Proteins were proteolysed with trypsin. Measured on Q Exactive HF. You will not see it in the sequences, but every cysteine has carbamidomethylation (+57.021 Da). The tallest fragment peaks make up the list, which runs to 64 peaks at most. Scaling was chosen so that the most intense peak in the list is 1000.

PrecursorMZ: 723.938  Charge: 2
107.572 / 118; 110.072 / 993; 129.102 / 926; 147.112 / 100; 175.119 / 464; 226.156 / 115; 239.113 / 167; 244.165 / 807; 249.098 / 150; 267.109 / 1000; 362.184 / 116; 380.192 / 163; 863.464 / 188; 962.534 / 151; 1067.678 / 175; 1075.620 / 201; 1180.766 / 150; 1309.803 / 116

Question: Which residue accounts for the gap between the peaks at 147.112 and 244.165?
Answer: The gap comes to 97.053. The residue that fits is proline (P), residue mass 97.053.

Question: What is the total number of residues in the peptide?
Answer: 12 residues long.

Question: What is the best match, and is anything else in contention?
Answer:
1. HEILQLEVLKPK - almost certain, 99%

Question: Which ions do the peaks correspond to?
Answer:
* 110.07 = H immonium
* 129.10 = y1-H2O
* 147.11 = y1
* 226.16 = y2-H2O
* 239.11 = a2
* 244.17 = y2
* 249.10 = b2-H2O
* 267.11 = b2
* 362.18 = b3-H2O
* 380.19 = b3
* 863.46 = b7
* 962.53 = b8
* 1067.68 = y9
* 1075.62 = b9
* 1180.77 = y10
* 1309.80 = y11

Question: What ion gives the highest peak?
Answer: m/z 267.109 is labelled b2, which refers to the first 2 residues (HE), charge 1+.

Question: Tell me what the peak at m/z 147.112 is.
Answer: The peak at m/z 147.112 is y1: the last residue (K), charge 1+.